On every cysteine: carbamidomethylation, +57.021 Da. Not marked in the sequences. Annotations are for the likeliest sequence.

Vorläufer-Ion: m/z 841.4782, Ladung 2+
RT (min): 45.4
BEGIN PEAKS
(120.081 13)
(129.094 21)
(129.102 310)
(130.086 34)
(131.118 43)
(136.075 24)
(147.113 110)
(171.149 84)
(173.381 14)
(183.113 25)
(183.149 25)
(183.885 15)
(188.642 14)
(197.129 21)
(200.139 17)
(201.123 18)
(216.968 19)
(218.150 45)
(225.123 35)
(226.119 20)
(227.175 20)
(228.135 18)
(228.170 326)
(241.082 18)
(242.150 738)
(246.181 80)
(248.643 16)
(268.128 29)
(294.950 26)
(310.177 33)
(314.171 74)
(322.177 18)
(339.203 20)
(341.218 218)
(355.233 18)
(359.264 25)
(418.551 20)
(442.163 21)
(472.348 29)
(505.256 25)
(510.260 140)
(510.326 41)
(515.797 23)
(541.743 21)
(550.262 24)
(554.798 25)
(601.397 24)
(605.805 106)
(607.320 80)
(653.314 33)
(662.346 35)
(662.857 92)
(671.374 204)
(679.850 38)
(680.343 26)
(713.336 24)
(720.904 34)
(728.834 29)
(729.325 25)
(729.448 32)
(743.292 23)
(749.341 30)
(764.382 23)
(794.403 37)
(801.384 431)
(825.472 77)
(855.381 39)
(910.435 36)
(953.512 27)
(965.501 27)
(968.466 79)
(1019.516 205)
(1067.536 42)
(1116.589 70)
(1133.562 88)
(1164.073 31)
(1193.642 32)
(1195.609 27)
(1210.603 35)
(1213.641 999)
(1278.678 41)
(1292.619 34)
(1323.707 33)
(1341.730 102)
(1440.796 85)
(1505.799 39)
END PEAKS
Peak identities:
| m/z | ion |
|---|---|
| 147.113 | y1+ |
| 246.181 | y2+ |
| 359.264 | y3+ |
| 472.348 | y4+ |
| 601.397 | y5+ |
| 729.448 | y6+ |
| 1116.589 | y10+ |
| 1213.641 | y11+ |
| 607.320 | y11++ |
| 1341.730 | y12+ |
| 671.374 | y12++ |
| 1440.796 | y13+ |
| 720.904 | y13++ |
| 242.150 | b2+ |
| 341.218 | b3+ |
| 953.512 | b9+ |
| 1210.603 | b11+ |
| 605.805 | b11++ |
| 662.346 | b12++ |
| 129.102 | y1-H2O+ |
| 130.086 | y1-NH3+ |
| 228.170 | y2-H2O+ |
| 662.857 | y12-NH3++ |
| 225.123 | b2-NH3+ |
| 200.139 | QV-CO internal |
| 227.175 | LL internal |
| 228.135 | QV internal |
Suggested sequence: LQVKPSANDQELLVK
Confidence: confident, 99%
Lower-ranked matches: none found
PTMs: none; Molecular formula: C74H128N20O24; Monoisotopic mass: 1680.9410 Da; Error: +0.5 ppm; Share of listed intensity explained: 60%; Organism: Homo sapiens; Precursor neutral mass: 1680.942 Da; Stretches of unproven order: L1-Q2, S6-D9

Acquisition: The sample material stems from Homo sapiens. The peptide ions were fragmented by HCD.